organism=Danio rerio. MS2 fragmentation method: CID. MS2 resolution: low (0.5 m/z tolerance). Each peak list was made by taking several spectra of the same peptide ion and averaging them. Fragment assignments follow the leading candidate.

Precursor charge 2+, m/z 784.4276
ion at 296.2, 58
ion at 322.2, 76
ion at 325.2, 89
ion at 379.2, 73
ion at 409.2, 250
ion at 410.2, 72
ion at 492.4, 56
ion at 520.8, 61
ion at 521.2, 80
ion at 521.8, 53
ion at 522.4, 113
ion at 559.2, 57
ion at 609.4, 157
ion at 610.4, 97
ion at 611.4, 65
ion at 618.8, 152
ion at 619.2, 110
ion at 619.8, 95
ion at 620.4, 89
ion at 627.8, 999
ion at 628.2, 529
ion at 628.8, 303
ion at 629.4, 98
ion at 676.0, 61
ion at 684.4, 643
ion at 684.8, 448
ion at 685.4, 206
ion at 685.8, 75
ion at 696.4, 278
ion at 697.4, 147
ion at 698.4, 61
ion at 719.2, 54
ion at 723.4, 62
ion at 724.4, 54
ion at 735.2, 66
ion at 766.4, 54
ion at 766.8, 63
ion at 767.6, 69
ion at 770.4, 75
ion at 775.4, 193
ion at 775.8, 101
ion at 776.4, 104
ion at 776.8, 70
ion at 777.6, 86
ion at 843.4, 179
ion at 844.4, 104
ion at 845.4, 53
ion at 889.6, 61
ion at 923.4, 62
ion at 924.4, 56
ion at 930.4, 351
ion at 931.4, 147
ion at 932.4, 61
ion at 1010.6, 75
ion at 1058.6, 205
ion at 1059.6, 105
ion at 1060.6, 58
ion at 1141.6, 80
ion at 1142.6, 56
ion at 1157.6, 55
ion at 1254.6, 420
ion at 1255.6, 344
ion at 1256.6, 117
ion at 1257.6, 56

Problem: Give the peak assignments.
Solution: b3-H2O = 296.2, y2 = 322.2, y3 = 409.2, y3 13C = 410.2, b5-H2O = 492.4, y4 = 522.4, y5 = 609.4, y11^2 = 627.8, y12^2 = 684.4, y6 = 696.4, y6 13C = 697.4, prec-H2O^2 = 775.4, y7 = 843.4, y7 13C = 844.4, y8 = 930.4, y8 13C = 931.4, y9 = 1058.6, y9 13C = 1059.6, b11-H2O = 1141.6, y10 = 1157.6, y11 = 1254.6, y11 13C = 1255.6

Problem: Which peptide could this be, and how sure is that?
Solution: ISLPVQSFSSLSFR (confidence 99%)

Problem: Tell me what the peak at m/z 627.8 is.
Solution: m/z 627.8 is y11^2: the last 11 residues (PVQSFSSLSFR), charge 2+.